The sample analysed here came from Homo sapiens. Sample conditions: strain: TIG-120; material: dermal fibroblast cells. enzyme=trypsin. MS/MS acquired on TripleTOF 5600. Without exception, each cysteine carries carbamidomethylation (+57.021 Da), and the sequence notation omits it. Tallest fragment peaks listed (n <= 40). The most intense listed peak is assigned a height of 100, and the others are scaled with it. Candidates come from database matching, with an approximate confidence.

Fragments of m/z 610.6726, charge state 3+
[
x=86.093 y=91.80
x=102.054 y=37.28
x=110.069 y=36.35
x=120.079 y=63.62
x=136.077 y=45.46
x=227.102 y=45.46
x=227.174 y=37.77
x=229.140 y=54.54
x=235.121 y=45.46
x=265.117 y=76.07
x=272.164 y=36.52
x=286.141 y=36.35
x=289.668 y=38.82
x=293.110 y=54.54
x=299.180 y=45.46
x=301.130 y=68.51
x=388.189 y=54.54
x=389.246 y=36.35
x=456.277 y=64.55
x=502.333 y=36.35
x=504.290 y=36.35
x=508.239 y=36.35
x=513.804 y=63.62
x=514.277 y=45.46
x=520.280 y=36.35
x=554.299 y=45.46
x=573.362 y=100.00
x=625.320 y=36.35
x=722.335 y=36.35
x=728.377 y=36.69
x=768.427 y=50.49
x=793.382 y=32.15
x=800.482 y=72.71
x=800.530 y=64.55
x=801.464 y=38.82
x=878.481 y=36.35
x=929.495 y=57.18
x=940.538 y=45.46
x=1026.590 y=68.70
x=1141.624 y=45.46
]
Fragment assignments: {"389.25": "y3+", "502.33": "y4+", "573.36": "y5+", "800.48": "y7+", "929.50": "y8+", "1026.59": "y9+", "513.80": "y9++", "1141.62": "y10+", "293.11": "b2+", "456.28": "y8-H2O++", "388.19": "b3-H2O+", "102.05": "a1+", "265.12": "a2+", "227.10": "PE internal", "227.17": "LI internal", "286.14": "GLD internal", "136.08": "Y immonium"}
Top candidate: EYLIGLDPENLALLEK (prob. 0.99)
PTMs: none; Calculated mass: 1828.9822 Da; Mass error: +7.5 ppm; Backbone bonds with an ion: 8 of 15; Protein: Peroxisomal carnitine O-octanoyltransferase (CROT, Q9UKG9); Protein positions: 253-268; Protein's organism: Homo sapiens; Measured neutral mass: 1828.996 Da; Order not shown by the fragments: E1-Y2, L3-L6, N10-L11, L14-K16